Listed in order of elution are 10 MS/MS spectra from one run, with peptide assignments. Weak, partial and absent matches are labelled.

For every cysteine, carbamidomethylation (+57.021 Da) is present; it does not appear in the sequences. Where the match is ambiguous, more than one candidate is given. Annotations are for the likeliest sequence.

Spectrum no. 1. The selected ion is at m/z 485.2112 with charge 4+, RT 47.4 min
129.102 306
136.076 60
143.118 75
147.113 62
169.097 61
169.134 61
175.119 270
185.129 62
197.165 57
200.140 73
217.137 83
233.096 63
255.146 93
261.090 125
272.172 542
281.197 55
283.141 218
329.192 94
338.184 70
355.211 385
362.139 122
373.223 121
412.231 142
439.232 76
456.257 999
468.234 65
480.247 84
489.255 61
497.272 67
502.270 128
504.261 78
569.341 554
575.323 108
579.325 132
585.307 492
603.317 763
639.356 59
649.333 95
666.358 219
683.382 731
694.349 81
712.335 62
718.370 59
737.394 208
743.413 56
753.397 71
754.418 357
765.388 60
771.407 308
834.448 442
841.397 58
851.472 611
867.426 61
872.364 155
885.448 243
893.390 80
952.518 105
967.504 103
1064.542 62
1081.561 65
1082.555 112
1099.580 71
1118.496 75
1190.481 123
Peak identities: -
ID: unknown

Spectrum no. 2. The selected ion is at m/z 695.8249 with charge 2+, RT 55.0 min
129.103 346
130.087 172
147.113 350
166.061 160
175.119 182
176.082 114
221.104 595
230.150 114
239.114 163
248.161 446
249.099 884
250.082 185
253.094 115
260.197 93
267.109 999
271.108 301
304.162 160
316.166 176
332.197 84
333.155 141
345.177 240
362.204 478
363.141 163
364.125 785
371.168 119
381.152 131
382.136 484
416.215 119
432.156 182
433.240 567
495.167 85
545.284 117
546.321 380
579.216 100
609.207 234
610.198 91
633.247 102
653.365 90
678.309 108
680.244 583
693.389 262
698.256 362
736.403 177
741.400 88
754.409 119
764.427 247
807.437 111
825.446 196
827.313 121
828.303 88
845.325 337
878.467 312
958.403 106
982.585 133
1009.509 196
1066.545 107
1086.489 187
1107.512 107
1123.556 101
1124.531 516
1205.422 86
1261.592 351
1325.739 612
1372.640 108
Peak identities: y1 at 147.11; y2 at 248.16; y3 at 362.20; y4 at 433.24; y5 at 546.32; y6 at 693.39; y7 at 764.43; y8 at 878.47; y9 at 1009.51; y10 at 1124.53; y11 at 1261.59; b2 at 267.11; b3 at 382.14; b6 at 698.26; b7 at 845.33; b8 at 958.40; y1-H2O at 129.10; y1-NH3 at 130.09; y2-H2O at 230.15; y3-NH3 at 345.18; y4-NH3 at 416.22; y10-NH3 at 1107.51; b2-H2O at 249.10; b3-H2O at 364.13; b4-H2O at 495.17; b5-H2O at 609.21; b5-NH3 at 610.20; b6-H2O at 680.24; b7-H2O at 827.31; b7-NH3 at 828.30; a2 at 239.11; internal HN[+0.9840] at 253.09; internal AFL at 332.20; internal NAF at 333.16; internal N[+0.9840]MNA at 432.16
ID: EHN[+0.9840]MNAFLANTK [0.99]
Precursor error: +0.4 ppm | Explained intensity: 69% | Bonds covered: 11 of 11 | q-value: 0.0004 | Order not fixed by the main ion series: none

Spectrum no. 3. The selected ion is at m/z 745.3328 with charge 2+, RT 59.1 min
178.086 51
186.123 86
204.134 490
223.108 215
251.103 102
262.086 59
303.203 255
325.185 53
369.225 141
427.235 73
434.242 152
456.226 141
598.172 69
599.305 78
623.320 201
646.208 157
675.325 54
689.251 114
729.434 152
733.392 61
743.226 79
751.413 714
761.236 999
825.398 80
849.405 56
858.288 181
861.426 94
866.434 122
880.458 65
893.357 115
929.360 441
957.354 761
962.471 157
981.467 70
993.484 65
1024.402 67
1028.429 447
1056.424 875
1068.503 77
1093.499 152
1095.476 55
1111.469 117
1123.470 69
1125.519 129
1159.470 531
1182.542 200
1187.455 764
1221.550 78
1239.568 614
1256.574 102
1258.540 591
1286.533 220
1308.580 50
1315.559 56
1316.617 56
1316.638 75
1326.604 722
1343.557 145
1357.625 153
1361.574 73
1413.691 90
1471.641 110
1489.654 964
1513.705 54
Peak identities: y2 at 204.13; y3 at 303.20; y4 at 434.24; y7 at 729.43; y8 at 866.43; y9 at 981.47; y10 at 1068.50; y11 at 1125.52; y12 at 1182.54; y13 at 1239.57; y14 at 1326.60; b2 at 251.10; b8 at 761.24; b9 at 858.29; b10 at 957.35; b11 at 1056.42; b12 at 1187.46; b13 at 1286.53; b14 at 1343.56; y2-H2O at 186.12; y13-H2O at 1221.55; y14-H2O at 1308.58; b8-H2O at 743.23; a2 at 223.11; a10 at 929.36; a11 at 1028.43; a12 at 1159.47; a13 at 1258.54; a14 at 1315.56; parent at 1489.65; internal PVVM at 427.24
ID: YSGGGSDDPVVMVGK, carrying a sodium ion in place of a proton (+21.982 Da) at an undetermined site [0.90]

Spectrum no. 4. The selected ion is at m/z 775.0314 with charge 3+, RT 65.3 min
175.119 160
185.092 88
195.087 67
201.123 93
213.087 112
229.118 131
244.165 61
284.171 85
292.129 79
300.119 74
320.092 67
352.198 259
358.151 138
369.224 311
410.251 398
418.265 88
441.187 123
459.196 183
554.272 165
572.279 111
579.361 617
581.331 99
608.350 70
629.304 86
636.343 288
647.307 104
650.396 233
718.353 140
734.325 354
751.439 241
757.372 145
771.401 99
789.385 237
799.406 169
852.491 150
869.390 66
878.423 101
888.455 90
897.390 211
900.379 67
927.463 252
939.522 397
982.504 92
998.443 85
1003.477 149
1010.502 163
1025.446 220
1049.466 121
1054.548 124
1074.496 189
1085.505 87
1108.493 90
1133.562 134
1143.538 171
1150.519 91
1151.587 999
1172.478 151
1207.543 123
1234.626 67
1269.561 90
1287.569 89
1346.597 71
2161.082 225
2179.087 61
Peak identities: y1 at 175.12; y3 at 369.22; y5 at 579.36; y6 at 650.40; y7 at 751.44; y8 at 852.49; y9 at 939.52; y10 at 1054.55; b6 at 734.33; b7 at 897.39; b8 at 1025.45; b9 at 1172.48; y3-NH3 at 352.20; b4-H3PO4 at 410.25; b6-H3PO4 at 636.34; b7-H3PO4 at 799.41; b8-H3PO4 at 927.46; b9-H3PO4 at 1074.50; a7 at 869.39; internal PD-CO at 185.09; internal PD at 213.09; internal YQ at 292.13; internal PDS at 300.12
ID: RLAS[+79.9663]PEYQM[+15.9949]PDSTTAPLPPR [0.95]
Precursor error: +0.4 ppm | Explained intensity: 48% | Bonds covered: 12 of 19 | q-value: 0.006 | Order not fixed by the main ion series: R1-E6, P16-L17

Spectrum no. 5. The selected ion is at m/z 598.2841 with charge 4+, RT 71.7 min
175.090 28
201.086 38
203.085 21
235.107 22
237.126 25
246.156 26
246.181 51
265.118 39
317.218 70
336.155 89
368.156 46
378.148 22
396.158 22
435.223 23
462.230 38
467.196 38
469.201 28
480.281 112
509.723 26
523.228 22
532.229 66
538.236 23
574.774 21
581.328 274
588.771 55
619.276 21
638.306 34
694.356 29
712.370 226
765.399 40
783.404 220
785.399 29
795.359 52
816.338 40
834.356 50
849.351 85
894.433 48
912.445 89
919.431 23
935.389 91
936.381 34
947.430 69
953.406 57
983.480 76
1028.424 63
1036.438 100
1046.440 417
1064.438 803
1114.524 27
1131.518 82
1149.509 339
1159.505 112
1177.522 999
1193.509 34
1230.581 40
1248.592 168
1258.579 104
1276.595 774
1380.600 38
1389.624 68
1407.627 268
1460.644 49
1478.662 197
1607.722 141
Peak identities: y2 at 246.18; y3 at 317.22; y4 at 480.28; y5 at 581.33; y6 at 712.37; y7 at 783.40; y8 at 912.45; y9 at 983.48; y10 at 1114.52; b3 at 368.16; b4 at 469.20; b4^2 at 235.11; b7 at 849.35; b8 at 936.38; b9 at 1064.44; b10 at 1177.52; b11 at 1276.60; b12 at 1407.63; b13 at 1478.66; b14 at 1607.72; y6-H2O at 694.36; y7-H2O at 765.40; y8-H2O at 894.43; b9-H2O at 1046.44; b10-H2O at 1159.51; b11-H2O at 1258.58; b12-H2O at 1389.62; b13-H2O at 1460.64; b14-H2O^2 at 795.36; a9 at 1036.44; a11 at 1248.59; internal MA-CO at 175.09; internal AE at 201.09; internal MA at 203.09; internal TY at 265.12; internal TYA at 336.16; internal MTY-H2O at 378.15; internal MTY at 396.16; internal TYAV at 435.22; internal AMTY at 467.20
ID: TEHTQN[+0.9840]HSQIVMAEAMTYAVK [0.85] / TEHTQ[+0.9840]NHSQIVMAEAMTYAVK [0.10]
Same sequence; the site is what is uncertain.
Precursor error: +1.3 ppm | Explained intensity: 82% | Bonds covered: 15 of 20 | Order not fixed by the main ion series: T1-H3, Q5-H7, V20-K21

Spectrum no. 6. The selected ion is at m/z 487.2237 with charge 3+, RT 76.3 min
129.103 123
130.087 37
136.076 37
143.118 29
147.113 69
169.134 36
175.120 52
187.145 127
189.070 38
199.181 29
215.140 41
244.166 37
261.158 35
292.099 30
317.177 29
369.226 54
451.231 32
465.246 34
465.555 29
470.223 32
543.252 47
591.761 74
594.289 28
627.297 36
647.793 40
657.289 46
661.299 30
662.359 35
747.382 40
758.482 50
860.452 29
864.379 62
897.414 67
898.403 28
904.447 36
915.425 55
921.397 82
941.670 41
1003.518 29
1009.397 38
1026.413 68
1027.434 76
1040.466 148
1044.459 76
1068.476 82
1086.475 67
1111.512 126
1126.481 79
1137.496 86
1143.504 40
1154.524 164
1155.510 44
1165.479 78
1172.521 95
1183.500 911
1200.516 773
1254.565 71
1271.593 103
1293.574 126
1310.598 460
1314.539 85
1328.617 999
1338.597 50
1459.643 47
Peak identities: y1 at 147.11; y2 at 261.16; y4 at 465.25; y5 at 594.29; y9 at 1044.46; y10 at 1172.52; y11 at 1271.59; y12 at 1328.62; b2 at 189.07; y1-H2O at 129.10; y1-NH3 at 130.09; y8-NH3 at 860.45; y9-NH3 at 1027.43; y10-H2O at 1154.52; y10-NH3 at 1155.51; y11-NH3 at 1254.57; y11-H2O^2 at 627.30; y12-H2O at 1310.60
ID: MGVQEIAVEGFNK with a calcium ion in place of two protons (+37.947 Da) (unlocalised) [0.90]

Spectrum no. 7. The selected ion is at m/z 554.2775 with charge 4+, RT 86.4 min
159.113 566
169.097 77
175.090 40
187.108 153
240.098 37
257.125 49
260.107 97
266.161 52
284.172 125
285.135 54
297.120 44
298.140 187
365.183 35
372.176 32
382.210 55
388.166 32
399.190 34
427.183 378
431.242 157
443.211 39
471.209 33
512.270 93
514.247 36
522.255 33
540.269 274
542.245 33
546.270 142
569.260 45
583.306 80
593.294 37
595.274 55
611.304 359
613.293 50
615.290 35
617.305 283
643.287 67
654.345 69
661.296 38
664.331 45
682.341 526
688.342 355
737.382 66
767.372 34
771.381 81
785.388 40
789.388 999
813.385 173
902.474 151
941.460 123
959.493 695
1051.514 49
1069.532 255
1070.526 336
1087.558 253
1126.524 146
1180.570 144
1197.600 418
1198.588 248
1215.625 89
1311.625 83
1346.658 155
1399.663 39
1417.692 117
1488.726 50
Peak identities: -
ID: unidentified

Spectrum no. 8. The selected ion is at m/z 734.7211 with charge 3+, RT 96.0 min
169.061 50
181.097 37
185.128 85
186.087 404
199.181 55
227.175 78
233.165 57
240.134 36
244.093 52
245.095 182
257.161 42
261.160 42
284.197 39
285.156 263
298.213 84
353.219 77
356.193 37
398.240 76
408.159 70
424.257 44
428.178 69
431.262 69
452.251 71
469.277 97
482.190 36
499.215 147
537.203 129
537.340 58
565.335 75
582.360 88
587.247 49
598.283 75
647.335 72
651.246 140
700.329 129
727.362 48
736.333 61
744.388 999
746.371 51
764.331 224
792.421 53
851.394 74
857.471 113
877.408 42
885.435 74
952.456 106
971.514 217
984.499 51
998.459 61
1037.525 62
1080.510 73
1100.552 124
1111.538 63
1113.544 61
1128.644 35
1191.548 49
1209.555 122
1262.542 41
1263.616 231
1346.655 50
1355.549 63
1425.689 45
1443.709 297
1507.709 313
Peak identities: y4 at 431.26; y6 at 647.34; y7 at 744.39; y8 at 857.47; y9 at 971.51; y10 at 1100.55; y11 at 1263.62; y13 at 1507.71; b2 at 186.09; b3 at 285.16; b4 at 398.24; b5 at 469.28; b6 at 582.36; y7-NH3 at 727.36; y12-CH4SO at 1346.66; y13-CH4SO at 1443.71; b2-NH3 at 169.06; b5-NH3 at 452.25; b6-NH3 at 565.34; a3 at 257.16; internal LA at 185.13; internal LL-CO at 199.18; internal LL at 227.18; internal EN at 244.09; internal PM[+15.9949] at 245.10; internal VLA at 284.20; internal LAL at 298.21; internal PM[+15.9949]Y at 408.16; internal PSEN at 428.18; internal PSENA at 499.22; internal PM[+15.9949]YE at 537.20; internal PSENAV at 598.28; internal PM[+15.9949]YEN at 651.25; internal PM[+15.9949]YENL at 764.33
ID: ANVLALLPM[+15.9949]YENLPSENAVK [0.70] / ANVLALLP[+15.9949]MYENLPSENAVK [0.05] / something else [0.25]
Same sequence; the site is what is uncertain.

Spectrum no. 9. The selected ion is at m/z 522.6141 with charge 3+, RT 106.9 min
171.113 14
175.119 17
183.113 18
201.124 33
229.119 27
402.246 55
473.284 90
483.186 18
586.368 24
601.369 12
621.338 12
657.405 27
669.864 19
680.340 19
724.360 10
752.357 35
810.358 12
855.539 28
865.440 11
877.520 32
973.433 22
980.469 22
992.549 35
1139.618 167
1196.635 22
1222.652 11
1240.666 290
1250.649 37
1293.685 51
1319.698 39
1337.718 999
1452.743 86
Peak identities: y1 at 175.12; y4 at 402.25; y5 at 473.28; y6 at 586.37; y7 at 657.41; y9 at 855.54; y10 at 992.55; y11 at 1139.62; y12 at 1240.67; y13 at 1337.72; y14 at 1452.74; b2 at 229.12; b7 at 810.36; b9 at 980.47; y12-H2O at 1222.65; y13-H2O at 1319.70; a2 at 201.12; internal VA at 171.11; internal PTFD[+21.9819] at 483.19
ID: IDPTFDVVAIAGLGR with a sodium ion in place of a proton (+21.982 Da) (unlocalised) [0.90]

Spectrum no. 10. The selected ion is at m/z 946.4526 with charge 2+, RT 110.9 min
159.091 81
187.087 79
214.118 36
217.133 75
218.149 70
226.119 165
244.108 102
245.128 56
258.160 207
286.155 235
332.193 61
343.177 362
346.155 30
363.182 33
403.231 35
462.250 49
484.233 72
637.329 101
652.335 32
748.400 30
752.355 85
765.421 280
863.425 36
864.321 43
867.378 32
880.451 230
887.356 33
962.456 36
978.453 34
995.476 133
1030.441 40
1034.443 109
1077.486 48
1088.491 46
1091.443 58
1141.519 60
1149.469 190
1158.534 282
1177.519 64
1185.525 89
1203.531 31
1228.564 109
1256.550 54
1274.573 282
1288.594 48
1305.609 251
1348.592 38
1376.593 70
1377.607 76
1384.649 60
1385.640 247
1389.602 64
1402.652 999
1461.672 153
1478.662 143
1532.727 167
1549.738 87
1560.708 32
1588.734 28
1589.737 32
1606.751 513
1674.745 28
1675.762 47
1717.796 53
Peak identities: y2 at 218.15; y3 at 332.19; y4 at 403.23; y9 at 995.48; y10 at 1158.53; y11 at 1305.61; y12 at 1402.65; y13 at 1549.74; y14 at 1606.75; b2 at 286.16; b3 at 343.18; b8 at 1034.44; b9 at 1149.47; b11 at 1376.59; b13 at 1560.71; b14 at 1674.75; y9-NH3 at 978.45; y10-NH3 at 1141.52; y11-NH3 at 1288.59; y12-H2O at 1384.65; y12-NH3 at 1385.64; y14-H2O at 1588.73; y14-NH3 at 1589.74; a2 at 258.16; a11 at 1348.59; a13 at 1532.73; internal FP-CO at 217.13; internal WG at 244.11; internal FP at 245.13; immonium W at 159.09; b11 13C at 1377.61; b14 13C at 1675.76
ID: VWGFPFYDDINLANAK + a sodium ion in place of a proton (+21.982 Da) (site open) [0.90]

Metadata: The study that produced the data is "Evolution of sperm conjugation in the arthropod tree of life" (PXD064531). Sample conditions: organism: Cuerna striata; material: spermatostyles (pooled from several males); extract: SDS-PAGE gel slice, in-gel tryptic digest; fraction: gel slice 3. Enzymatic digestion was performed using trypsin. Spectrometer: Orbitrap Fusion Lumos.